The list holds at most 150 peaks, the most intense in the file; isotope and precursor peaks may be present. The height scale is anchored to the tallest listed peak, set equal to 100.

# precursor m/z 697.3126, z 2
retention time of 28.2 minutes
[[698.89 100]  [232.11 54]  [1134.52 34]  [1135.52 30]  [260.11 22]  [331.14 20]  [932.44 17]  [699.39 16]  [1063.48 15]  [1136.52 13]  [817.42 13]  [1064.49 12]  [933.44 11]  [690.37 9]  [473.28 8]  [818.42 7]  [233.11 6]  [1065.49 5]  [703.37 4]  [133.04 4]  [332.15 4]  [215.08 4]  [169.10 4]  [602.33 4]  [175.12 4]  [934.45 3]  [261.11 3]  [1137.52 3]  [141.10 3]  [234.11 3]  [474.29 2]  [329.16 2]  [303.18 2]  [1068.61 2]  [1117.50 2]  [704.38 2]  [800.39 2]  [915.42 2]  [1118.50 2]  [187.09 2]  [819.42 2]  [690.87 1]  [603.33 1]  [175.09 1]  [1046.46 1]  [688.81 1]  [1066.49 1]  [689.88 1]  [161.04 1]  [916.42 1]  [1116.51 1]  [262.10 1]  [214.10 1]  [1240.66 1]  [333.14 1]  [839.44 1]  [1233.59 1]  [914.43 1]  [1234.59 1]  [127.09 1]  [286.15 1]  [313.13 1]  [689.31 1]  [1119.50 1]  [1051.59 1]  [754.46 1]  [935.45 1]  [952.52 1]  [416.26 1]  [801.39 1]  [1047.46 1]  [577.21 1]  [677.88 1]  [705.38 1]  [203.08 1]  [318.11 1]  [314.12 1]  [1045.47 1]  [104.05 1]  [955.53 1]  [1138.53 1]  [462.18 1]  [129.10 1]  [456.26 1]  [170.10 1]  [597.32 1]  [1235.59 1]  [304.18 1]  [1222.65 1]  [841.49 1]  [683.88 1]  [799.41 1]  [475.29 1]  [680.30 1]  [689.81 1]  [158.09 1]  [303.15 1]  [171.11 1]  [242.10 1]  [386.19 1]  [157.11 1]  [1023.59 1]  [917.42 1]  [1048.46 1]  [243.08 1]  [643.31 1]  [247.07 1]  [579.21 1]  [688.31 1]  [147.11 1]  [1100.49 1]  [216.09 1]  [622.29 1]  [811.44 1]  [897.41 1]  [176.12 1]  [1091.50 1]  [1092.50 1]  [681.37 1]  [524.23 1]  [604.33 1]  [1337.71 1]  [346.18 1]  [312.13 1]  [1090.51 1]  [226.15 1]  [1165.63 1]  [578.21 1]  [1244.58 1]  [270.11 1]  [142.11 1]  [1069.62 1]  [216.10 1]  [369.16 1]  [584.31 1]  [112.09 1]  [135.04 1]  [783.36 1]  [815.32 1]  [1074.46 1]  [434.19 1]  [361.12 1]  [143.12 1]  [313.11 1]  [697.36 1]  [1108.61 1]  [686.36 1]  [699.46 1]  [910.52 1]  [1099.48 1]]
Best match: C[+57.0215]VAMDNTEGLQR
Chance of being right: 99%
Modified residues: carbamidomethylation on C1; Molecular formula: C54H92N18O21S2; Explained intensity: 66%; Cleavages seen: 11 of 11; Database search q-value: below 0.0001; Taxon: Prevotella intermedia; Measured neutral mass: 1392.611 Da; Order not fixed by the main ion series: none
Annotated peaks:
  175.12 y1
  303.18 y2
  416.26 y3
  473.28 y4
  602.33 y5
  703.37 y6
  817.42 y7
  932.44 y8
  1063.48 y9
  1134.52 y10
  1233.59 y11
  260.11 b2
  331.14 b3
  462.18 b4
  577.21 b5
  157.11 y1-H2O
  158.09 y1-NH3
  286.15 y2-NH3
  456.26 y4-NH3
  584.31 y5-H2O
  799.41 y7-H2O
  800.39 y7-NH3
  914.43 y8-H2O
  915.42 y8-NH3
  1045.47 y9-H2O
  1046.46 y9-NH3
  1116.51 y10-H2O
  1117.50 y10-NH3
  242.10 b2-H2O
  313.13 b3-H2O
  133.04 a1
  232.11 a2
  303.15 a3
  434.19 a4
  688.31 prec-H2O 2+
  143.12 internal-VA-CO
  171.11 internal-VA
  175.09 internal-AM-CO
  203.08 internal-AM
  216.10 internal-NT
  247.07 internal-MD
  318.11 internal-AMD
  361.12 internal-MDN
  104.05 imm M
  112.09 imm R-NH3
  176.12 y1 M+1
  233.11 a2 M+1
  261.11 b2 M+1
  304.18 y2 M+1
  332.15 b3 M+1
  474.29 y4 M+1
  475.29 y4 M+2
  578.21 b5 M+1
  603.33 y5 M+1
  604.33 y5 M+2
  704.38 y6 M+1
  705.38 y6 M+2
  801.39 y7-NH3 M+1
  818.42 y7 M+1
  819.42 y7 M+2
  916.42 y8-NH3 M+1
  917.42 y8-NH3 M+2
  933.44 y8 M+1
  934.45 y8 M+2
  935.45 y8 M+3
  1047.46 y9-NH3 M+1
  1048.46 y9-NH3 M+2
  1064.49 y9 M+1
  1065.49 y9 M+2
  1066.49 y9 M+3
  1118.50 y10-NH3 M+1
  1119.50 y10-NH3 M+2
  1135.52 y10 M+1
  1136.52 y10 M+2
  1137.52 y10 M+3
  1234.59 y11 M+1
  1235.59 y11 M+2

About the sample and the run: In terms of species, the sample is from Prevotella intermedia ATCC 25611 = DSM 20706. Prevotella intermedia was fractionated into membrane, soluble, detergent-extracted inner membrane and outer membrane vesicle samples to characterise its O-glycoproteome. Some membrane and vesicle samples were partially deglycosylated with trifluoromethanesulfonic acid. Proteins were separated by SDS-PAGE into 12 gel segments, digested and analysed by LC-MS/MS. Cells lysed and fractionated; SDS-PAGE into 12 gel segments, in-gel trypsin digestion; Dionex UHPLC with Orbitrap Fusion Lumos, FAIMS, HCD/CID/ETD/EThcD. Sample conditions: strain: ATCC 25611. The peptides come from proteins digested with trypsin. The mass spectrometer was Orbitrap Fusion Lumos.